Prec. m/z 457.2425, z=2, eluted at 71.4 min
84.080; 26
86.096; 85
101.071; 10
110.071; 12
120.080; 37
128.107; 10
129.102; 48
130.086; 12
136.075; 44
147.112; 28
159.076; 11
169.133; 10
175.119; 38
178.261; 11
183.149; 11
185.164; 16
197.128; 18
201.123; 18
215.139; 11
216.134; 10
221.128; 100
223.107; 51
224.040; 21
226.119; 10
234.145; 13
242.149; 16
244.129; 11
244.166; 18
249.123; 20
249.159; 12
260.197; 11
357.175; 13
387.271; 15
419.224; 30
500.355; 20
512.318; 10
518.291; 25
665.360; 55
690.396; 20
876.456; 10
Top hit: TFFVGGASK (very high, 99%)
Modifications: none
Calculated monoisotopic mass: 912.4705 Da
Error: -0.1 ppm
Matched intensity: 43%
Backbone bonds with an ion: 5 of 8
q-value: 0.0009
Precursor neutral mass: 912.470 Da
Residues whose order the peaks leave open: T1-F2, G5-A7
Identified fragments:
84.080  Imm-K-NH3
120.080  Imm-F
129.102  y1-H2O
130.086  y1-NH3
147.112  y1
216.134  y2-H2O
221.128  a2
234.145  y2
249.123  b2
419.224  y5
518.291  y6
665.360  y7

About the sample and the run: The sample was digested using trypsin. The spectra were recorded with HCD fragmentation.